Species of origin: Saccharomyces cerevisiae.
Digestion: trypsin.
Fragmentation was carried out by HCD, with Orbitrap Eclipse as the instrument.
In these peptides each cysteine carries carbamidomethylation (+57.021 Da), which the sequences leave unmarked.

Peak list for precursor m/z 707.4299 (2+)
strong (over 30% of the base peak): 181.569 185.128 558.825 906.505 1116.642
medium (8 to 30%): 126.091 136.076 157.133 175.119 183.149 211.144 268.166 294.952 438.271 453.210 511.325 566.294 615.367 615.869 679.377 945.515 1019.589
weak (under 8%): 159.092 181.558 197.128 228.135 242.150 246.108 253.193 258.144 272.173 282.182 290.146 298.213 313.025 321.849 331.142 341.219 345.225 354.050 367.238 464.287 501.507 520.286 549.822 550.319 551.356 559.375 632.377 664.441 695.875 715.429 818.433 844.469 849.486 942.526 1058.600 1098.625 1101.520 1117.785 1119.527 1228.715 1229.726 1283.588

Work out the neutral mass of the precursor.
1412.845 Da = 2 × (m/z − 1.00728).

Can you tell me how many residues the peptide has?
It contains 12 residues.

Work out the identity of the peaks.
| m/z | ion |
|---|---|
| 175.119 | y1+ +R |
| 290.146 | y2+ +D |
| 453.210 | y3+ +Y |
| 566.294 | y4+ +I |
| 679.377 | y5+ +L |
| 849.486 | y6+ +K[Acetyl] |
| 906.505 | y7+ +G |
| 1019.589 | y8+ +L |
| 1116.642 | y9+ +P |
| 558.825 | y9++ |
| 1229.726 | y10+ +L |
| 615.367 | y10++ |
| 185.128 | b2+ +AL |
| 298.213 | b3+ +L |
| 1098.625 | y9-H2O+ |
| 549.822 | y9-H2O++ |
| 157.133 | a2+ |
| 183.149 | int. LP-CO |
| 211.144 | int. LP |
| 228.135 | int. GK[Acetyl] |
| 268.166 | int. PLG |
| 341.219 | int. LGK[Acetyl] |
| 438.271 | int. PLGK[Acetyl] |
| 551.356 | int. PLGK[Acetyl]L |
| 664.441 | int. PLGK[Acetyl]LI |
| 126.091 | imm(K(ac)-NH3) |
| 136.076 | imm(Y) |
| 615.869 | y10++ M+1 |

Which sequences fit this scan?
* ALLPLGK[Acetyl]LIYDR [secure]

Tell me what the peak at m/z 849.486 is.
The peak at m/z 849.486 comes from y6+, that is, the last 6 residues (KLIYDR), charge 1+.

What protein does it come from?
Halotolerance protein 9 (HAL9, Q12180), residues 1007 to 1018.

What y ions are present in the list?
y1, y2, y3, y4, y5, y6, y7, y8, y9 and y10.